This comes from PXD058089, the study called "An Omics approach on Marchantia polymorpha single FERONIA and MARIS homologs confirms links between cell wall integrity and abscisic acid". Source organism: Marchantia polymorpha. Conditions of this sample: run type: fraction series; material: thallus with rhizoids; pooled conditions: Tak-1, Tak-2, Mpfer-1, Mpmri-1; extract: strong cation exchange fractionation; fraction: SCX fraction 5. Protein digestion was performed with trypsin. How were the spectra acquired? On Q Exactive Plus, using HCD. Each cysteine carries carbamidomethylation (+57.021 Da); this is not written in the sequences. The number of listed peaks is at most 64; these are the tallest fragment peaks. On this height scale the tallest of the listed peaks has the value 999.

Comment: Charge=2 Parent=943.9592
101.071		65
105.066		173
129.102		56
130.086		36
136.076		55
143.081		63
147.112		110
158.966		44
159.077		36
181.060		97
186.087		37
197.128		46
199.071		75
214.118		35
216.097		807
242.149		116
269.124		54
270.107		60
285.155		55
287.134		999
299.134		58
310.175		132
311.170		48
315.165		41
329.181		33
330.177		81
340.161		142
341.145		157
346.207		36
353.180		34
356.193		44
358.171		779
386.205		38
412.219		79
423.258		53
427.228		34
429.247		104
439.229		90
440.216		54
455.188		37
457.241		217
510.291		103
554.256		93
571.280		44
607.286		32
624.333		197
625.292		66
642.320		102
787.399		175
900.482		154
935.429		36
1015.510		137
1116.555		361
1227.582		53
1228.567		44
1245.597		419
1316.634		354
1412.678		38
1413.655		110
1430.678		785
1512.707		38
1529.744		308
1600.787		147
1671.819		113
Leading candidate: SQAAVNAETDLYNSLYK [firm, 99%]
Formula: C82H127N21O30; Mass error: -1.0 ppm; Intensity explained: 91%; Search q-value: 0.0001; Residues the ladder does not order: S1-Q2
Labelled peaks: y1 at 147.112; y2 at 310.175; y3 at 423.258; y4 at 510.291; y5 at 624.333; y6 at 787.399; y7 at 900.482; y8 at 1015.510; y9 at 1116.555; y10 at 1245.597; y11 at 1316.634; y12 at 1430.678; y13 at 1529.744; y14 at 1600.787; y15 at 1671.819; b2 at 216.097; b3 at 287.134; b4 at 358.171; b5 at 457.241; b6 at 571.280; b7 at 642.320; y1-18 at 129.102; y1-17 at 130.086; y10-18 at 1227.582; y10-17 at 1228.567; y12-18 at 1412.678; y12-17 at 1413.655; y13-17 at 1512.707; b2-17 at 199.071; b3-18 at 269.124; b3-17 at 270.107; b4-18 at 340.161; b4-17 at 341.145; b5-18 at 439.229; b5-17 at 440.216; b6-17 at 554.256; b7-17 at 625.292; a4 at 330.177; a5 at 429.247; int(AA) at 143.081; int(NA) at 186.087; int(VN) at 214.118; int(AAV) at 242.149; int(AVN) at 285.155; int(NSL) at 315.165; int(AAVN) at 356.193; imm Q at 101.071; imm Y at 136.076